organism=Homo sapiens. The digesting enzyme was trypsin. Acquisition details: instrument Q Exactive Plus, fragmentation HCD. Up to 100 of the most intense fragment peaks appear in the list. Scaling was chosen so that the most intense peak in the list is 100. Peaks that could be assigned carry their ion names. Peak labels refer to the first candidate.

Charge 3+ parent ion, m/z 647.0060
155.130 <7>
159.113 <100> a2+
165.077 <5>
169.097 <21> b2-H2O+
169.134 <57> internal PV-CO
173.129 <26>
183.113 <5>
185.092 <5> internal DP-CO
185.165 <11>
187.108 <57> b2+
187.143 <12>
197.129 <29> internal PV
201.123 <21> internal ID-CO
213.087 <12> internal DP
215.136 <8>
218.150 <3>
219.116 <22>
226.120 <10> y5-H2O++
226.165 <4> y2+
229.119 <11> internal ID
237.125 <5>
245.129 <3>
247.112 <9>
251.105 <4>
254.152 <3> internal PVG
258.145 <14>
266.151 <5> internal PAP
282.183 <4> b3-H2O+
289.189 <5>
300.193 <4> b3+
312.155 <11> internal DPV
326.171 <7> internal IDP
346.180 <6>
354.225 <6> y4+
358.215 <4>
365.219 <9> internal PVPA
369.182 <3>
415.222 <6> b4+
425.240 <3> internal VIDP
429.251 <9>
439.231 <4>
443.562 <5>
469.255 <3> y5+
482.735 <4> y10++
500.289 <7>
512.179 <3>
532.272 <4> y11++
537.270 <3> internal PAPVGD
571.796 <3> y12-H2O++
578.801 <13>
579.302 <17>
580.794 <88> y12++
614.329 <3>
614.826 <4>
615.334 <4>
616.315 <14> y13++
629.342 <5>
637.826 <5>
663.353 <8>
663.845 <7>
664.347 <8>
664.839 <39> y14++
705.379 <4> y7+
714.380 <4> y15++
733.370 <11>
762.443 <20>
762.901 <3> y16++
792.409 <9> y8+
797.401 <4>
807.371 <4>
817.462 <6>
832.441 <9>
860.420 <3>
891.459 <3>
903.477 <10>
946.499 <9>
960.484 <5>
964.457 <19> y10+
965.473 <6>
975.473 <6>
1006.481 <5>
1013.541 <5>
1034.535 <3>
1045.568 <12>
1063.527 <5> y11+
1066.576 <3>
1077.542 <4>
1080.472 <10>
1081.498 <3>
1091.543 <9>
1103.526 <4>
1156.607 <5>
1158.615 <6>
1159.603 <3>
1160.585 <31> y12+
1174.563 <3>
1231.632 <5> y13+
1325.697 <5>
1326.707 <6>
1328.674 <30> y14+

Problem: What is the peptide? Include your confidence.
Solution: {"SVIDPVPAPVGDSHVDGAAK[Label:13C(6)15N(2)]": "99%"}

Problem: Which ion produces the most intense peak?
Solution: That peak, m/z 159.113, is a2+: the first 2 residues (SV), charge 1+, minus CO.

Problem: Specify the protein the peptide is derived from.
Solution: Serine/threonine-protein kinase PAK 2 (PAK2, Q13177), residues 197 to 216.

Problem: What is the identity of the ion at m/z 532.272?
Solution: m/z 532.272 corresponds to y11++, i.e. the last 11 residues (VGDSHVDGAAK), charge 2+.

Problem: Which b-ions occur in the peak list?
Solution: b2, b3 and b4.